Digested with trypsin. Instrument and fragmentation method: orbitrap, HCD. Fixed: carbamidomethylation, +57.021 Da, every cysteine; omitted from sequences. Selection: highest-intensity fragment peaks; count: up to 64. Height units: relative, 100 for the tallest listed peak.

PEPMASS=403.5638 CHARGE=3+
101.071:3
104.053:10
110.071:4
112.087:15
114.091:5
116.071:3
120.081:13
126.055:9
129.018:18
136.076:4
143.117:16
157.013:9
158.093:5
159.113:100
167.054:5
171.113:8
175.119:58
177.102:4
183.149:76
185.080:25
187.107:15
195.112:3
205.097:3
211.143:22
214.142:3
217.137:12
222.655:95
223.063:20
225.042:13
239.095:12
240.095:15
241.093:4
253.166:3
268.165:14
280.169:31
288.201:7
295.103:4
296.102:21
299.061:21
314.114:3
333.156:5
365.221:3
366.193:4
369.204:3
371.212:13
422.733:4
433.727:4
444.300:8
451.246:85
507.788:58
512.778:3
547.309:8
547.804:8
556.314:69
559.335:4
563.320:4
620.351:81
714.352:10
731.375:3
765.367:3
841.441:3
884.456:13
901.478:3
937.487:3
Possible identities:
1) PPIGLGDDLRR 0.99
PTMs: none; Monoisotopic mass: 1207.6673 Da; Precursor mass error: +1.9 ppm; Neutral mass: 1207.670 Da; Residues whose order the peaks leave open: G6-D7, L9-R10
Fragment annotation:
imm R-17 112.087
internal IG-28 143.117
y1-17 158.093
internal IG 171.113
y1 175.119
b2-18 177.102
internal PI-28 183.149
b2 195.112
internal PI 211.143
y3-17^2 214.142
y3^2 222.655
internal PIG 268.165
y4^2 280.169
b4 365.221
y6^2 366.193
y10^3 371.212
y7^2 422.733
y3 444.300
y8^2 451.246
y9^2 507.788
y10-18^2 547.309
y10-17^2 547.804
y10^2 556.314
y4 559.335
y6-17 714.352
y6 731.375
b8 765.367
y8-17 884.456
y8 901.478